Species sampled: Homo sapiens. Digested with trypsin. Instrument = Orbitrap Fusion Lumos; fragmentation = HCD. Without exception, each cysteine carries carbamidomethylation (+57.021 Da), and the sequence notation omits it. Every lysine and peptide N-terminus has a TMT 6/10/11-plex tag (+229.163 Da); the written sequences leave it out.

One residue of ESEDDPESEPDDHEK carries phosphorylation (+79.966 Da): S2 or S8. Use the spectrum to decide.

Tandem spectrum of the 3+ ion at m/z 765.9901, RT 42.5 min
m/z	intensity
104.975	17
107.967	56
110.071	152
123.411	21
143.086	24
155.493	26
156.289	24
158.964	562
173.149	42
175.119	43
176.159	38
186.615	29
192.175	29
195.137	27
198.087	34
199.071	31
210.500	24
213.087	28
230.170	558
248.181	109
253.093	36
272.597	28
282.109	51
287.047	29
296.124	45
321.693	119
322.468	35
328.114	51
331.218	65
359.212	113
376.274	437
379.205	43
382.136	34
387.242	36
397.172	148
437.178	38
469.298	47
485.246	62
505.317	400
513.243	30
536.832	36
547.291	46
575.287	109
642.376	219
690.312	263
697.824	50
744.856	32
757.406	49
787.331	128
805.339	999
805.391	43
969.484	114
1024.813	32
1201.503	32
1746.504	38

Take b3 at 575.287, b4 at 690.312 and b5 at 805.339: this evidence fits S8 and not S2. Site: S8. Peptide: ESEDDPES[+79.9663]EPDDHEK.

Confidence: high, 99%
Assignments: 110.071 imm. H, 213.087 DP internal, 230.170 intact tag, 253.093 DH internal, 321.693 y3^2, 328.114 DDP internal, 331.218 a1, 359.212 b1, 376.274 y1, 379.205 y4^2, 382.136 DHE internal, 485.246 y6^2, 505.317 y2, 547.291 a3, 575.287 b3, 642.376 y3, 690.312 b4, 757.406 y4, 787.331 b5-H2O, 805.339 b5, 969.484 y6